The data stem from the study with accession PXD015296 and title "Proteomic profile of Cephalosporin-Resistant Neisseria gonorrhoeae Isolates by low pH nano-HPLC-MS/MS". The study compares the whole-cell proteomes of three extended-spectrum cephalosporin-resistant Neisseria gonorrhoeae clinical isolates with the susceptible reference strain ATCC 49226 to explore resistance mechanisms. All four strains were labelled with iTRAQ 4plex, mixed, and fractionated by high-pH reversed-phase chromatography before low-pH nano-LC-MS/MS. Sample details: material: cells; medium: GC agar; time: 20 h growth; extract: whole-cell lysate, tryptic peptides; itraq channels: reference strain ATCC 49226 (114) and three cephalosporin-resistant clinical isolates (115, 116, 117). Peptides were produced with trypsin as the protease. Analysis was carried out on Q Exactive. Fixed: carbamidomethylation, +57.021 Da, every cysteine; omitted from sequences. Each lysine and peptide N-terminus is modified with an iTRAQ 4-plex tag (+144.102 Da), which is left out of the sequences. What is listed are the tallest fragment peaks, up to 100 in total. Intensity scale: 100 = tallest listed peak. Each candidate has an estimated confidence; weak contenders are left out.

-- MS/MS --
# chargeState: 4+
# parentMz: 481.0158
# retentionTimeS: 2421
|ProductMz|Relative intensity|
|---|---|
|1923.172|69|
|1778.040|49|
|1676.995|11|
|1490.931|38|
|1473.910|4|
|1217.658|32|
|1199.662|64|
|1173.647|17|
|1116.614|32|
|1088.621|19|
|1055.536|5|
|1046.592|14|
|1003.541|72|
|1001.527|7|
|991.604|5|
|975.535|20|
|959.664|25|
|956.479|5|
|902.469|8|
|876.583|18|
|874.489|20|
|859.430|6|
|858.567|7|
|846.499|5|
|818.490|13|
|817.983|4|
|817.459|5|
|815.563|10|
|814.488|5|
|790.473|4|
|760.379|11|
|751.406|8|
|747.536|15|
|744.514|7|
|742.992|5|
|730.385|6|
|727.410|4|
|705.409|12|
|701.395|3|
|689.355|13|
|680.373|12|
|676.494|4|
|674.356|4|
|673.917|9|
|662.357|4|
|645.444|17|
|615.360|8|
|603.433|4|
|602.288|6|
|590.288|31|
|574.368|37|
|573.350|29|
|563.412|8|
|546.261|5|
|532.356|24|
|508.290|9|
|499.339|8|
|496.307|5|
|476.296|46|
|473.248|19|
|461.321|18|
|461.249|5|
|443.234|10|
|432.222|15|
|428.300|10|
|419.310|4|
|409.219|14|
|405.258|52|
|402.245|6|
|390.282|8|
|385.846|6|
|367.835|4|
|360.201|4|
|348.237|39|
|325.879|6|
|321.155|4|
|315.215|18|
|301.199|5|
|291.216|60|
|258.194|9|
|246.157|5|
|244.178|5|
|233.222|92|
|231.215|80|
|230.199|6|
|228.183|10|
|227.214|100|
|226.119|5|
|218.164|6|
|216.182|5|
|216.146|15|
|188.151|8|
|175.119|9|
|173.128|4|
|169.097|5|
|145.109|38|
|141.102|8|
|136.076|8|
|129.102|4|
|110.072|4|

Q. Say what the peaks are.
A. 291.216 (y1) | 348.237 (y2) | 405.258 (y3) | 476.296 (y4) | 573.350 (y5) | 244.178 (b1) | 473.248 (b3) | 602.288 (b4) | 874.489 (b5) | 1116.614 (b7) | 1217.658 (b8) | 1199.662 (b8-H2O) | 216.182 (a1) | 846.499 (a5) | 1088.621 (a7) | 226.119 (internal PAG) | 443.234 (internal LTMP) | 145.109 (whole tag)

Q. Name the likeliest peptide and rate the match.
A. VNDEKELTMPAGGK
ID confidence: 99%
Alternative assignments: -
Apparently also in the isolation window: TADNKLDEALKK (4+), giving 432.222 (b3) | 546.261 (b4) | 563.412 (y2) | 676.494 (y3) | 747.536 (y4) | 991.604 (y6) | 1490.931 (y9) | 1676.995 (y11)